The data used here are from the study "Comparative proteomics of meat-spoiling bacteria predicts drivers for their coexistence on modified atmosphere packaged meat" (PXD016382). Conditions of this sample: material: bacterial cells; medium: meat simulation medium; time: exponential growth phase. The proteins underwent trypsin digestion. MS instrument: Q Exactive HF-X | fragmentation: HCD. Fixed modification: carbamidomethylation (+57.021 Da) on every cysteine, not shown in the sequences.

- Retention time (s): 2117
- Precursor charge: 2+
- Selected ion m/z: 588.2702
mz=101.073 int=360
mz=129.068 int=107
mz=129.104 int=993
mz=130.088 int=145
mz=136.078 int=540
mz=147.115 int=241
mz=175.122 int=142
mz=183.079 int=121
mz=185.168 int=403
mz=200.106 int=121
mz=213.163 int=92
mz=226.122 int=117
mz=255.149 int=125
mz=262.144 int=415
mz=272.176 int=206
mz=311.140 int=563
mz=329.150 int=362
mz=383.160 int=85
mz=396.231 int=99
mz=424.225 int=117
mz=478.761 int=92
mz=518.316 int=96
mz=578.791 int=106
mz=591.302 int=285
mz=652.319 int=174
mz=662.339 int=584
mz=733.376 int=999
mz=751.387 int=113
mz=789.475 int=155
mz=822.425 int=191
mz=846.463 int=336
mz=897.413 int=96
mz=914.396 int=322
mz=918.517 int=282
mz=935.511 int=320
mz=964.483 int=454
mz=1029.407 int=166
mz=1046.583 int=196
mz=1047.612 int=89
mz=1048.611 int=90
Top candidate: RFSFCTDDK - 90%
PTMs: only the fixed ones
Molecular formula: C50H74N14O17S
Calculated mass: 1174.5077 Da
Intensity explained: 12%
Bond coverage: 2 of 8
Residues whose order the peaks leave open: R1-D7
Peak identities: y2 = 262.144, b7 = 914.396, y1 = 147.115, b8 = 1029.407, y1-NH3 = 130.088